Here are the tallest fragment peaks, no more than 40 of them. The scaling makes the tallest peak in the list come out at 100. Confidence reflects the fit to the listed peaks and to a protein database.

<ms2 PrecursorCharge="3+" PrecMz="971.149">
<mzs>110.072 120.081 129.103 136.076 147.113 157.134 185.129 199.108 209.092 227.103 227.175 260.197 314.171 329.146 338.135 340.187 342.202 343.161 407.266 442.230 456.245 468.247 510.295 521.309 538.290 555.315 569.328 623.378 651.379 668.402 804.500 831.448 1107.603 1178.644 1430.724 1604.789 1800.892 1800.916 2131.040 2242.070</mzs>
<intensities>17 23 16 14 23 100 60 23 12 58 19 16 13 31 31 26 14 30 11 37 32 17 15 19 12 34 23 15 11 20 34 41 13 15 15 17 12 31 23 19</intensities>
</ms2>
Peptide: AIEPELQDNTPVSSHDASTN[+0.9840]GLINFLK
Confidence in the match: fairly high, 95%
Modifications: deamidation on N20 | Molecular formula: C126H199N33O46 | Calculated mass: 2910.4247 Da | Intensity explained: 63% | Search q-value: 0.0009
Marked peaks:
- 110.07: immonium H
- 120.08: immonium F
- 129.10: y1-18
- 147.11: y1
- 157.13: a2
- 185.13: b2
- 199.11: int(TP)
- 209.09: int(EP-18)
- 227.10: int(EP)
- 227.18: int(LI)
- 260.20: y2
- 314.17: b3
- 340.19: int(IEP)
- 407.27: y3
- 468.25: int(PELQ)
- 521.31: y4
- 804.50: y7
- 1107.60: y10
- 1178.64: y11
- 1430.72: y13
- 1604.79: y15
- 1800.92: y17
- 2131.04: y20
- 2242.07: y21-17

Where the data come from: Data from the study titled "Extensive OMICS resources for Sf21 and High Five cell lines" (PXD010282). Species in the dataset: Spodoptera frugiperda and Trichoplusia ni. Sample conditions: strain: Sf21; material: cells; extract: tryptic peptides, high pH reversed-phase prefractionated; method: MaxQuant Andromeda peak list, HCD FTMS. Digestion enzyme: trypsin. Fragment m/z values are singly charged equivalents where a charge could be assigned, and as recorded otherwise.